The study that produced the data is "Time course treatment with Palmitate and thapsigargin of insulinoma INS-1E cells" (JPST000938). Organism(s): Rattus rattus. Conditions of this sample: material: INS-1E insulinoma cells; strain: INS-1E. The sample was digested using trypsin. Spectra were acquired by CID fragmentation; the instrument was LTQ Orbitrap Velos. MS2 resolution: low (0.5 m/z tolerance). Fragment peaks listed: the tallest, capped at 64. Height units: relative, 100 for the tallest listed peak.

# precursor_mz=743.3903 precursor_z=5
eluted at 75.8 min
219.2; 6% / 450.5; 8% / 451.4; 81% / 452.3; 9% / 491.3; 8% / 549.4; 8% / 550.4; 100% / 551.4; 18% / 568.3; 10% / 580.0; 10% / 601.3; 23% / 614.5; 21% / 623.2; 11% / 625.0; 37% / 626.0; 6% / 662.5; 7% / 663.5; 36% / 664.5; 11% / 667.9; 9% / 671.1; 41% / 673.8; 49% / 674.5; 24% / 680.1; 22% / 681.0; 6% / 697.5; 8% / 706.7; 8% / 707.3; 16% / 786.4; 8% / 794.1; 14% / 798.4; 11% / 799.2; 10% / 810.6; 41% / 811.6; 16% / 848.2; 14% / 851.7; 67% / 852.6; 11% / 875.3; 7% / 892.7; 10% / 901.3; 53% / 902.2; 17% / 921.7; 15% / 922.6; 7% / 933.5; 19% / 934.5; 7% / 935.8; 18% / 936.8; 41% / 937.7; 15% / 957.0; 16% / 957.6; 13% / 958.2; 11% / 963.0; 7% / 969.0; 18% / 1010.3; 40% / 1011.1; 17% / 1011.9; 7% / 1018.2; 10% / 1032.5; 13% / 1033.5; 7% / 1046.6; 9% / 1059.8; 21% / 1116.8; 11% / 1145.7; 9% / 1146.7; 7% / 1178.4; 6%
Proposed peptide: [+304.2054]-VM[+15.9949]AHSSPQSILDDVAM[+15.9949]VLDEEAEVFIVK[+304.2054], probability 99%
Modifications: an iTRAQ 8-plex tag on the N-terminus, oxidation on M2, oxidation on M16 and an iTRAQ 8-plex tag on K28 | Monoisotopic mass: 3711.9201 Da | Precursor mass error: -1.3 ppm | Matched intensity: 53% | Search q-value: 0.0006 | Precursor neutral mass: 3711.915 Da
Peak assignments: 451.4 [y1] | 452.3 [y1 isotope] | 550.4 [y2] | 580.0 [b8(2+)] | 663.5 [y3] | 664.5 [y3 isotope] | 680.1 [b10(2+)] | 794.1 [b12(2+)] | 810.6 [y4] | 811.6 [y4 isotope] | 848.2 [y12(2+)] | 851.7 [b13(2+)] | 901.3 [b14(2+)] | 921.7 [y13(2+)] | 933.5 [b6] | 934.5 [b6 isotope] | 936.8 [b15(2+)] | 957.0 [y14(2+)] | 1010.3 [b16(2+)] | 1059.8 [b17(2+)] | 1178.4 [y18(2+)]